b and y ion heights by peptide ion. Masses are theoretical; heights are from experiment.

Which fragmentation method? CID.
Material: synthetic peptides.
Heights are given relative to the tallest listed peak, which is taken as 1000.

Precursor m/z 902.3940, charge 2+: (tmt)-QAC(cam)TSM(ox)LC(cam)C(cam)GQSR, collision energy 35
[262.151,53] = y2
[358.229,1000] = b1
[429.266,605] = b2
[447.231,263] = y4
[589.297,526] = b3
[607.262,474] = y5
[608.249,184] = y10 2+
[690.344,631] = b4
[767.292,658] = y6
[777.376,395] = b5
[880.376,842] = y7
[924.412,316] = b6
[1027.412,184] = y8
[1037.496,579] = b7
[1114.444,395] = y9
[1197.526,395] = b8
[1215.491,421] = y10
[1357.557,290] = b9
[1375.522,421] = y11
[1414.578,79] = b10
[1446.559,842] = y12
[1542.637,79] = b11
[1629.669,211] = b12

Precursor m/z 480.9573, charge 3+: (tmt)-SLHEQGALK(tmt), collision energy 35
[245.184,40] = y2 2+
[280.702,10] = y3 2+
[284.176,410] = b3 2+
[309.213,10] = y4 2+
[317.202,20] = b1
[348.698,570] = b4 2+
[373.242,60] = y5 2+
[376.276,920] = y1
[412.727,1000] = b5 2+
[430.286,370] = b2
[437.763,130] = y6 2+
[441.238,960] = b6 2+
[489.360,630] = y2
[506.293,110] = y7 2+
[533.298,270] = b8 2+
[560.397,280] = y3
[562.835,90] = y8 2+
[567.345,600] = b3
[617.418,880] = y4
[696.388,250] = b4
[745.477,220] = y5
[874.520,50] = y6

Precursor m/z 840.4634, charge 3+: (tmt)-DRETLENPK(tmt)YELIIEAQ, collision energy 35
[345.197,68] = b1
[460.240,45] = y4
[487.261,45] = b6 2+
[544.283,45] = b7 2+
[771.438,91] = b9 2+
[844.473,45] = b5
[852.970,91] = b10 2+
[917.491,909] = b11 2+
[974.033,841] = b12 2+
[1030.575,1000] = b13 2+
[1087.558,932] = b7
[1151.638,591] = b15 2+
[1187.157,728] = b16 2+
[1546.868,23] = y11

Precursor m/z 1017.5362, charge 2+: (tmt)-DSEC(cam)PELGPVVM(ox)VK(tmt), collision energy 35
[345.197,194] = b1
[376.276,278] = y1
[432.229,83] = b2
[475.344,194] = y2
[561.272,417] = b3
[622.380,139] = y3
[657.389,306] = y10 2+
[721.448,889] = y4
[818.355,56] = b5
[917.569,222] = y6
[947.398,667] = b6
[974.591,444] = y7
[1060.482,1000] = b7
[1087.675,222] = y8
[1117.503,667] = b8
[1214.556,28] = b9
[1216.717,28] = y9
[1313.770,861] = y10
[1412.693,472] = b11
[1473.801,194] = y11
[1559.728,83] = b12
[1658.797,111] = b13
[1689.875,111] = y13

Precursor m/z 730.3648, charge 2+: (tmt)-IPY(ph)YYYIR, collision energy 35
[288.203,40] = y2
[343.254,350] = b1
[451.266,30] = y3
[559.241,70] = y7 2+
[614.330,10] = y4
[777.393,10] = y5
[846.400,20] = b4
[1009.463,60] = b5
[1020.423,20] = y6
[1117.475,1000] = y7
[1172.527,80] = b6
[1285.611,70] = b7

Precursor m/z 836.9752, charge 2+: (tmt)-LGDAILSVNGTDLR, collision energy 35
[288.203,510] = y2
[343.254,80] = b1
[400.276,60] = b2
[403.230,10] = y3
[515.303,1000] = b3
[544.309,10] = y10 2+
[561.299,40] = y5
[586.340,190] = b4
[675.342,80] = y6
[699.424,290] = b5
[774.410,60] = y7
[812.508,240] = b6
[861.442,170] = y8
[899.540,110] = b7
[974.527,230] = y9
[998.608,70] = b8
[1087.611,100] = y10
[1112.651,70] = b9
[1158.648,860] = y11
[1169.673,20] = b10
[1270.720,40] = b11
[1273.675,40] = y12
[1330.696,180] = y13
[1385.747,820] = b12
[1498.831,60] = b13

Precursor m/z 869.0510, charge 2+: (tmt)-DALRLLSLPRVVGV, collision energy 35
[345.197,20] = b1
[416.234,10] = b2
[529.346,10] = y5
[556.355,10] = b8 2+
[604.882,10] = b9 2+
[626.398,50] = y6
[661.438,70] = y12 2+
[682.932,60] = b10 2+
[685.419,30] = b4
[696.956,1000] = y13 2+
[732.467,20] = b11 2+
[739.482,30] = y7
[782.001,60] = b12 2+
[798.503,20] = b5
[810.512,230] = b13 2+
[826.515,50] = y8
[911.588,20] = b6
[939.599,40] = y9
[998.620,10] = b7
[1052.683,80] = y10
[1111.704,50] = b8

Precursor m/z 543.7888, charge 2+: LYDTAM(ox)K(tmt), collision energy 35
[277.155,160] = b2
[348.202,50] = y4 2+
[376.276,460] = y1
[392.182,270] = b3
[405.715,320] = y5 2+
[487.247,190] = y6 2+
[493.229,230] = b4
[523.311,1000] = y2
[564.266,270] = b5
[594.348,430] = y3
[695.396,330] = y4
[711.302,150] = b6
[810.423,640] = y5

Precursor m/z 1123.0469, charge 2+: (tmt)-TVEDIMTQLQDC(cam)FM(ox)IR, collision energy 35
[559.329,200] = b3
[674.356,1000] = b4
[742.337,400] = y5
[787.440,300] = b5
[857.364,100] = y6
[918.480,300] = b6
[985.423,200] = y7
[1019.528,200] = b7
[1098.507,200] = y8
[1147.587,200] = b8
[1260.671,200] = b9
[1327.613,200] = y10
[1388.729,100] = b10
[1458.654,300] = y11
[1503.756,500] = b11
[1571.738,500] = y12
[1686.765,200] = y13

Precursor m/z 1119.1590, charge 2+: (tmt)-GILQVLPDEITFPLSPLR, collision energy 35
[385.256,20] = y3
[400.276,150] = b2
[472.288,30] = y4
[513.360,200] = b3
[585.372,10] = y5
[641.418,670] = b4
[682.425,190] = y6
[740.487,580] = b5
[829.493,70] = y7
[853.571,630] = b6
[930.541,80] = y8
[1043.625,130] = y9
[1065.651,240] = b8
[1172.667,370] = y10
[1194.693,60] = b9
[1287.694,40] = y11
[1307.777,50] = b10
[1384.747,1000] = y12
[1408.825,50] = b11
[1497.831,470] = y13
[1555.893,80] = b12
[1596.900,200] = y14
[1724.958,80] = y15
[1766.030,20] = b14
[1838.042,110] = y16
[1853.062,20] = b15
[1951.126,20] = y17